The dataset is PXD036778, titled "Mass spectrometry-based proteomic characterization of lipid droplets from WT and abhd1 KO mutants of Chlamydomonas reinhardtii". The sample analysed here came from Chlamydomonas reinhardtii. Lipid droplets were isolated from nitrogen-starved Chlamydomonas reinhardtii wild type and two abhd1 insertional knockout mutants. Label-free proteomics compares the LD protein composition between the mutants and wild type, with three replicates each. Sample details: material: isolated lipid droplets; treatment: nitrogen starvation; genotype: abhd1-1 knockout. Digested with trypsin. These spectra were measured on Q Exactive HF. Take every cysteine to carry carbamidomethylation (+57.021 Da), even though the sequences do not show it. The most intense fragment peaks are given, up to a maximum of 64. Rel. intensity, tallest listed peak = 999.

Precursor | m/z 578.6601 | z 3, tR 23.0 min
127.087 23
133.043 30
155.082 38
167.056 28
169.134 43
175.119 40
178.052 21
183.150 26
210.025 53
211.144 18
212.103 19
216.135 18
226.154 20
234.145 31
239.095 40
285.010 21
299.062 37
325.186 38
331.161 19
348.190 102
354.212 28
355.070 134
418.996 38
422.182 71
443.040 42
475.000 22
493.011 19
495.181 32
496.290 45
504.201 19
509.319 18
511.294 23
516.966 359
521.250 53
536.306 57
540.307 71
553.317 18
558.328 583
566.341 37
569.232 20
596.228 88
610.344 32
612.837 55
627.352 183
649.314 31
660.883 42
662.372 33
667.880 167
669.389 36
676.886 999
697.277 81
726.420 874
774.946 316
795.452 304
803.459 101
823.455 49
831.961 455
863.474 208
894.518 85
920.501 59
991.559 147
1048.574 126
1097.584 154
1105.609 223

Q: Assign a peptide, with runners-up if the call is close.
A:
1. AGGPVVRPQEGKPINSK (secure, 99%)

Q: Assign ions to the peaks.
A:
676.886 → y12++
726.420 → y13++
558.328 → y5
831.961 → y16++
516.966 → y14+++
774.946 → y14++
627.352 → y11++
667.880 → y12-H2O++
348.190 → y3
803.459 → y15++
823.455 → y16-NH3++
155.082 → int(GP)
325.186 → int(PIN)
669.389 → y6-NH3
234.145 → y2
183.150 → int(PI-CO)
127.087 → int(GP-CO)
226.154 → int(KP)
331.161 → y3-NH3
212.103 → int(GGP)
216.135 → y2-H2O
211.144 → int(PI)